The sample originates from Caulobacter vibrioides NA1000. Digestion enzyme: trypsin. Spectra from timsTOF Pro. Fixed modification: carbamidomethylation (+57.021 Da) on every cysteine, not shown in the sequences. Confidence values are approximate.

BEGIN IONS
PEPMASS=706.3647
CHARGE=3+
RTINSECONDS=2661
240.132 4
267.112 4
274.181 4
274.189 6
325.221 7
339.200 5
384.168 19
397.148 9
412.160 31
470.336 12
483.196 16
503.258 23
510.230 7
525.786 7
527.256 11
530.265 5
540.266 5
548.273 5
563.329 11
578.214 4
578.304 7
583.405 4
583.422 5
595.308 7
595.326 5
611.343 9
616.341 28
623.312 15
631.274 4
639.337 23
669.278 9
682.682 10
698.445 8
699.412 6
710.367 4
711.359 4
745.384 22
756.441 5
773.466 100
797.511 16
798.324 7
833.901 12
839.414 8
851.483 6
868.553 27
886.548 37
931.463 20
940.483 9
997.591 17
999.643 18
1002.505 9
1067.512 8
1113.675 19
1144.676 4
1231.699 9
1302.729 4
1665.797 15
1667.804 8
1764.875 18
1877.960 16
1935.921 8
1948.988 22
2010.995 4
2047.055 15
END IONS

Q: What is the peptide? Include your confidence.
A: {"APALVFVTHNVEEAVYMAR": "high"}

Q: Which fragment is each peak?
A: y4 (540.27), y5 (639.34), y6 (710.37), y7 (839.41), y9 (1067.51), y14 (1665.80), y15 (1764.88), y16 (1877.96), y17 (1948.99), b3 (240.13), b10 2+ (525.79)
Probably mixed in: GGGQNLLPIQFLR/2 at m/z 706.90, with b6 (527.26), y4 (563.33), y6 (773.47), y7 (886.55), y9 (1113.68)